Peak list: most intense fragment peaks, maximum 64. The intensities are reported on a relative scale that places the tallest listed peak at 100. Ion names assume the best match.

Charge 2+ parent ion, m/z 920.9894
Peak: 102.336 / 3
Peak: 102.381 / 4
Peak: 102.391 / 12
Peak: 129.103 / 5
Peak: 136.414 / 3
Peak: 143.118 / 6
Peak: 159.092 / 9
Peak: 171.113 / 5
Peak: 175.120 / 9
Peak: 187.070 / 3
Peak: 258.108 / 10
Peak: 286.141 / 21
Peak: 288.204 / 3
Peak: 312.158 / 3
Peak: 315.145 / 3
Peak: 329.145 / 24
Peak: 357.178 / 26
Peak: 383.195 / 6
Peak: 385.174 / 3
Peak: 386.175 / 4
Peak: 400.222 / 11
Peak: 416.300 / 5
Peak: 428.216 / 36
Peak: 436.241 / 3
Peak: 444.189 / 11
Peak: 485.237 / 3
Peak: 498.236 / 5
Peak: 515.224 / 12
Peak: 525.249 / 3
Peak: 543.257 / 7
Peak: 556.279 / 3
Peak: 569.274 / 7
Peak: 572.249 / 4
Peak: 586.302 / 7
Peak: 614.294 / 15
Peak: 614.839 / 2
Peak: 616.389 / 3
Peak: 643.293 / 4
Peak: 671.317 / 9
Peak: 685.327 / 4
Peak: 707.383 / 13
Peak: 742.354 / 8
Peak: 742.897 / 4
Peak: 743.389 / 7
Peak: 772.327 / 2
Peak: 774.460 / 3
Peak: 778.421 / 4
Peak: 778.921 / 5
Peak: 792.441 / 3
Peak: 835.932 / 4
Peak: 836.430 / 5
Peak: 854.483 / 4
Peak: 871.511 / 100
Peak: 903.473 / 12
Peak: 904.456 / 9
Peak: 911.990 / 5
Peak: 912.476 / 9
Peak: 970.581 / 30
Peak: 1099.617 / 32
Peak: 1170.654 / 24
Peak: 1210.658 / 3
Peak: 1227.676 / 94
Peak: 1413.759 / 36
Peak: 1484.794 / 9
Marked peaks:
175.120 y1 +R
288.204 y2 +L
416.300 y3 +K
616.389 y5 +AE
774.460 y7 +SA
871.511 y8 +P
970.581 y9 +V
1099.617 y10 +E
1170.654 y11 +A
1227.676 y12 +G
1413.759 y13 +W
707.383 y13++
1484.794 y14 +A
742.897 y14++
778.421 y15++ +A
835.932 y16++ +D
171.113 b2 +AV
286.141 b3 +D
357.178 b4 +A
428.216 b5 +A
614.294 b6 +W
671.317 b7 +G
742.354 b8 +A
854.483 y8-NH3
1210.658 y12-NH3
143.118 a2
400.222 a5
586.302 a6
911.990 parent-H2O++
912.476 parent-NH3++
187.070 int DA
258.108 int DAA
315.145 int AWG
444.189 int DAAW
159.092 imm. W
778.921 y15++ iso1
836.430 y16++ iso1
Putative IDs:
  AVDAAWGAEVPSAAEKLR, 99%
Share of listed intensity explained: 79%
Bonds covered: 14 of 17
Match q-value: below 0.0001
From protein: F420-non-reducing hydrogenase subunit alpha (vhuA, Q6LWL5)
Location: 75-92
Organism: Methanococcus maripaludis
Measured neutral mass: 1839.964 Da

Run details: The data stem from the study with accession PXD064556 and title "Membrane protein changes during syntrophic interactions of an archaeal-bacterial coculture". Species listed for the study: Nitratidesulfovibrio vulgaris str. Hildenborough and Methanococcus maripaludis S2. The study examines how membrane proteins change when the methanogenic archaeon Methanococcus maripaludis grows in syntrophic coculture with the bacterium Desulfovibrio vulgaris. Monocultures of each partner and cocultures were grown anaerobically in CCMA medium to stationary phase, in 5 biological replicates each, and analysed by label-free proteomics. Proteolysis was carried out with trypsin. Recorded with HCD fragmentation (instrument: Orbitrap Exploris 480).